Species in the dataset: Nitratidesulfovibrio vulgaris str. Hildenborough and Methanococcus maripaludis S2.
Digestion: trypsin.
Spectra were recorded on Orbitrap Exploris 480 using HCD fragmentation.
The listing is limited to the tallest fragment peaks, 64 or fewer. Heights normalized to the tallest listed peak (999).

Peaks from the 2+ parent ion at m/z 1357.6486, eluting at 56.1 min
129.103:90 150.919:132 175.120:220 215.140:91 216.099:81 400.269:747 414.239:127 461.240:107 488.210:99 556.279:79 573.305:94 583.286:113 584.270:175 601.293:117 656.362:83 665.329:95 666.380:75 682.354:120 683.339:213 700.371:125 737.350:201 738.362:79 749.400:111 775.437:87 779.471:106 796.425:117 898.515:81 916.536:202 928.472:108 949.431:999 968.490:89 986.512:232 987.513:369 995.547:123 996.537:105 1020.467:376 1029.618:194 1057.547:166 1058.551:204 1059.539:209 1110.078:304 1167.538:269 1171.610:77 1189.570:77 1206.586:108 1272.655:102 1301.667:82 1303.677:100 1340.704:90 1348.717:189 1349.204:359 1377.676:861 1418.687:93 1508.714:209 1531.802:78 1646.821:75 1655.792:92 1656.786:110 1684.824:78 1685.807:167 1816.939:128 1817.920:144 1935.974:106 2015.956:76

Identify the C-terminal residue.
K = lysine.

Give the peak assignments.
y4 = 461.240 | y6 = 737.350 | y8 = 949.431 | y9 = 1020.467 | y10 = 1167.538 | y12 = 1377.676 | y13 = 1508.714 | y14 = 1655.792 | b2 = 216.099 | b5 = 488.210 | b6 = 601.293 | b7 = 700.371 | b9 = 928.472 | b11 = 1206.586 | y1-H2O = 129.103 | b6-H2O = 583.286 | b6-NH3 = 584.270 | b7-H2O = 682.354 | b7-NH3 = 683.339 | b8-NH3 = 796.425 | b11-NH3 = 1189.570 | a6 = 573.305 | y14+i = 1656.786

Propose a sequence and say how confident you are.
1) NTTNGLVLDMFMPIFAPDFEQGEK: 99%

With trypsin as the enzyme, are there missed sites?
Zero missed sites.